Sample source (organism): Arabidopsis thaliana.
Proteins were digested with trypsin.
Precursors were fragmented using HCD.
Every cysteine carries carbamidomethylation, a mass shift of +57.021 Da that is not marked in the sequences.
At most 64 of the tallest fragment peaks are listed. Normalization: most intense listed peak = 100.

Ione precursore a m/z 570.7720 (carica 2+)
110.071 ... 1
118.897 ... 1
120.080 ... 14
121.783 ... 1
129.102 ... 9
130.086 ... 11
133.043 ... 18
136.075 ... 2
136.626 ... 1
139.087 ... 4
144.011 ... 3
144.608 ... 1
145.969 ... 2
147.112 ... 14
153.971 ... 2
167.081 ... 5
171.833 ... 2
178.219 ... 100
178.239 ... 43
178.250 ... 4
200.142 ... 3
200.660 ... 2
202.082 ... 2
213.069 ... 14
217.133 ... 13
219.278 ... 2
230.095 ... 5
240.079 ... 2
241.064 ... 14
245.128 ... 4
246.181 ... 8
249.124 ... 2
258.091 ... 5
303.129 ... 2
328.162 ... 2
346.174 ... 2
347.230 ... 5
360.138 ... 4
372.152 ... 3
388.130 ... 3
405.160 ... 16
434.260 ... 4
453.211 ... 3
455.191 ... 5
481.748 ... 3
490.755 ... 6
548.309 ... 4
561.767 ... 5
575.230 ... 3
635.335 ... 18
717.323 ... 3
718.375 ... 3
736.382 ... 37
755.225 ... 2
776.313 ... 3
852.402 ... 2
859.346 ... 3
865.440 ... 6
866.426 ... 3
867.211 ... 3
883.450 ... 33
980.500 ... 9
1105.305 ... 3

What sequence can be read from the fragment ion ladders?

Precursor neutral mass is 1139.529 Da (m/z 570.7720, charge state 2+).

y series, C-terminal end first, starting from the mass of water plus a proton (19.018):
y1 147.112: +128.094 = K
y2 246.181: +99.069 = V
y3 347.230: +101.049 = T
y4 434.260: +87.030 = S
y6 635.335: +201.075 = a gap (could be N + S, in either order)
y7 736.382: +101.047 = T
y8 883.450: +147.068 = F
y9 980.500: +97.050 = P
Interval from the last y ion to the full peptide (MH+): 160.04 = C(+57.02)

The b-ion series, read from the N-terminus, with a start of 1.007 (one proton):
b2 258.091: +257.084 = a gap (could be C(+57.02) + P, or E + Q, in either order)
b3 405.160: +147.069 = F

The steps fix CPFT<201.075>STVK, where a mass stands for residues that they leave open.

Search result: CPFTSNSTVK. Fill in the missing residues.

The gap of 201.075 is SN, calculated 201.075.
Calculated mass 1139.528 Da; observed 1139.529 Da.

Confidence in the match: 99%
Fragment matches: y7+ = 736.382; y8+ = 883.450; y6+ = 635.335; a1+ = 133.043; b3+ = 405.160; imm. F = 120.080; y1+ = 147.112; internal PF-CO = 217.133; y1-NH3+ = 130.086; y9+ = 980.500; y1-H2O+ = 129.102; y2+ = 246.181; y9++ = 490.755; y8-H2O+ = 865.440; a2+ = 230.095; y3+ = 347.230; parent-H2O++ = 561.767; b2+ = 258.091; internal PF = 245.128; y4+ = 434.260; y7-H2O+ = 718.375; y9-H2O++ = 481.748; y8-NH3+ = 866.426; b5-H2O+ = 575.230; internal FT = 249.124; b2-H2O+ = 240.079; internal PFT-H2O = 328.162; internal PFT = 346.174; internal SN = 202.082; internal TSN = 303.129